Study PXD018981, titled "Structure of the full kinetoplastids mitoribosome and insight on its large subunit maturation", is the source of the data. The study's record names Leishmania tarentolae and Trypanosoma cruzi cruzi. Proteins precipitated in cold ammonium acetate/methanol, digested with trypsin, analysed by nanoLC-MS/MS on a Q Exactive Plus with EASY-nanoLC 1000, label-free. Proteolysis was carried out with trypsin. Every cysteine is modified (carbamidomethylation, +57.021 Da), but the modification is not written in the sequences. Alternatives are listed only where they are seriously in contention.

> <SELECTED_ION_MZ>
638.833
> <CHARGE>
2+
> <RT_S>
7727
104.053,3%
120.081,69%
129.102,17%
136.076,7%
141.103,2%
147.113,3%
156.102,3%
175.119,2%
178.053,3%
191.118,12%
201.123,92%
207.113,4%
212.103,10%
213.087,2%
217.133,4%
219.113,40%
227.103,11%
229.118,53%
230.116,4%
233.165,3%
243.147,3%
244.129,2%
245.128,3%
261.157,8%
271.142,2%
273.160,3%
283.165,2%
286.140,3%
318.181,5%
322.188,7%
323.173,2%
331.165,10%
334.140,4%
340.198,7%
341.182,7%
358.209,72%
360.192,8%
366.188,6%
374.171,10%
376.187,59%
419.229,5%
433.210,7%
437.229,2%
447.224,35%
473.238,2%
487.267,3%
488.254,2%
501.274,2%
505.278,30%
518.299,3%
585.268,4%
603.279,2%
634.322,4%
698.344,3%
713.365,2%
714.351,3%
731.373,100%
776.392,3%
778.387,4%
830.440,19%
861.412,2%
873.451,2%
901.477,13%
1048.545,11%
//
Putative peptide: DIFAVPEFPNK - 99%
PTMs: none | Formula: C61H89N13O17 | Explained intensity: 88% | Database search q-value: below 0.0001 | From protein: Ribosomal protein L11, putative (LtaPh_2722900, A0A640KJI4) | Taxon: Leishmania tarentolae | Precursor neutral mass: 1275.651 Da | Residues the ladder does not order: D1-I2
Marked peaks: 120.081 [imm(F)] | 129.102 [y1-18] | 147.113 [y1] | 191.118 [internal-FA-28] | 201.123 [a2] | 212.103 [internal-PN] | 217.133 [internal-FP-28] | 219.113 [internal-FA] | 227.103 [internal-PE] | 229.118 [b2] | 243.147 [y2-18] | 244.129 [y2-17] | 245.128 [internal-FP] | 261.157 [y2] | 318.181 [internal-FAV] | 340.198 [y3-18] | 341.182 [y3-17] | 358.209 [y3] | 366.188 [y6^2] | 374.171 [internal-PEF] | 376.187 [b3] | 419.229 [a4] | 447.224 [b4] | 473.238 [internal-VPEF] | 487.267 [y4-18] | 488.254 [y4-17] | 505.278 [y4] | 585.268 [internal-PEFPN] | 634.322 [y5] | 713.365 [y6-18] | 714.351 [y6-17] | 731.373 [y6] | 830.440 [y7] | 901.477 [y8] | 1048.545 [y9]